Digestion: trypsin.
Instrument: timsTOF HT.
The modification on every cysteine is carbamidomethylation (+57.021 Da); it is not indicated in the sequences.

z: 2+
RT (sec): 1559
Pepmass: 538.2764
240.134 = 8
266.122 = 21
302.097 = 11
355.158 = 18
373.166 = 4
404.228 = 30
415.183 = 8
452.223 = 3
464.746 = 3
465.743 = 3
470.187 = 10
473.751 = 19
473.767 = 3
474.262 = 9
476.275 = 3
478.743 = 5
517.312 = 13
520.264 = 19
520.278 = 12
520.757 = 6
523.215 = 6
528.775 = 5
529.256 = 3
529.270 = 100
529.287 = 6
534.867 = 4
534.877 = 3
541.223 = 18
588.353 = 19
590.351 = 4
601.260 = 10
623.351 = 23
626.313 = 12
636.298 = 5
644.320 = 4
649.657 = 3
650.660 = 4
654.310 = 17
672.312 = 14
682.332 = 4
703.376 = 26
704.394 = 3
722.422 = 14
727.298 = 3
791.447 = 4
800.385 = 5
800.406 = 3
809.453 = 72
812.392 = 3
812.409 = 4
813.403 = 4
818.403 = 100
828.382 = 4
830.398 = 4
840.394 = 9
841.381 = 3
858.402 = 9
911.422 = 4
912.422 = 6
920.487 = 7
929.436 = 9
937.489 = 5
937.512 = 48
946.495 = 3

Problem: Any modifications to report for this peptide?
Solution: No modification to report.

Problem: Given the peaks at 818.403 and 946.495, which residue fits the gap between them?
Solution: The step is 128.092; lysine (K) has residue mass 128.095 and matches it.

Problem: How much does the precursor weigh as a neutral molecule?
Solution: With 1.00728 as the proton mass, (m/z − 1.00728) × 2 = 1074.538 Da.

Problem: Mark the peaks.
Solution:
404.228: y3 +WAK
517.312: y4 +L
588.353: y5 +A
703.376: y6 +D
818.403: y7 +D
946.495: y8 +K
473.751: y8²⁺
373.166: b3 +EKD
672.312: b6 +DAL
858.402: b7 +W
929.436: b8 +A
800.385: y7-H2O
464.746: y8-H2O²⁺
240.134: b2-H2O
355.158: b3-H2O
470.187: b4-H2O
541.223: b5-H2O
654.310: b6-H2O
840.394: b7-H2O
841.381: b7-NH3
911.422: b8-H2O
912.422: b8-NH3
644.320: a6
830.398: a7
529.270: precursor-H2O²⁺
302.097: int. DDA
415.183: int. DDAL

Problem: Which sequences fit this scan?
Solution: EKDDALWAK, almost certain

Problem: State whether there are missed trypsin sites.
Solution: Count: 1. Location: after K2.

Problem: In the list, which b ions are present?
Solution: b3, b6, b7 and b8.

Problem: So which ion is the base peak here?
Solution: m/z: 529.270 | Ion: precursor-H2O²⁺ | Description: the whole peptide after loss of water